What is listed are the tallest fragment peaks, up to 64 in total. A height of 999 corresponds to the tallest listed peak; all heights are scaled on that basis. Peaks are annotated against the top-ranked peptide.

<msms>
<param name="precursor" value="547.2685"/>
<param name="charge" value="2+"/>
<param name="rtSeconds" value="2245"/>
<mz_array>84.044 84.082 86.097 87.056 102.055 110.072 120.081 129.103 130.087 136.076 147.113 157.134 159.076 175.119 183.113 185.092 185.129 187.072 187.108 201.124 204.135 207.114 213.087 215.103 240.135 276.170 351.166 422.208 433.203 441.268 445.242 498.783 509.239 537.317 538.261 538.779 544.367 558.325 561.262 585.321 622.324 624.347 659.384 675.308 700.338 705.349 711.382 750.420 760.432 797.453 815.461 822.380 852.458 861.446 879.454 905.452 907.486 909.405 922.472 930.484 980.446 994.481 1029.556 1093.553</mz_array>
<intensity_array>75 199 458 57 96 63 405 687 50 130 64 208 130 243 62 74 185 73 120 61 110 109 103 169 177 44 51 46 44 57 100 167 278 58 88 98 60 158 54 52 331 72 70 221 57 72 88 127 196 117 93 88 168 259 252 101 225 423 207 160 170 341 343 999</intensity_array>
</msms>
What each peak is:
- y1 +R, 175.119
- y3 +EE, 433.203
- y4 +Q, 561.262
- y5 +N, 675.308
- y6 +F, 822.380
- y7 +S, 909.405
- y8 +A, 980.446
- b2 +LA, 185.129
- a2, 157.134
- parent-18^2, 538.261
- imm E-18, 84.044
- imm L/I, 86.097
- imm N, 87.056
- imm E, 102.055
- imm F, 120.081
Sequences that fit:
- LASFNQEER | 99%
PTMs: none; Elemental formula: C46H72N14O17; Precursor mass error: +2.2 ppm; Backbone bonds with an ion: 7 of 8; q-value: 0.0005; Observed mass: 1092.522 Da; Order not fixed by the main ion series: none

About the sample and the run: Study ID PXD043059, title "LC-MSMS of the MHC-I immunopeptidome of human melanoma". Biological source: Homo sapiens. Conditions of this sample: extract: MHC class I immunoprecipitated peptides. Sample preparation did not include digestion with a protease. For these measurements the instrument was orbitrap.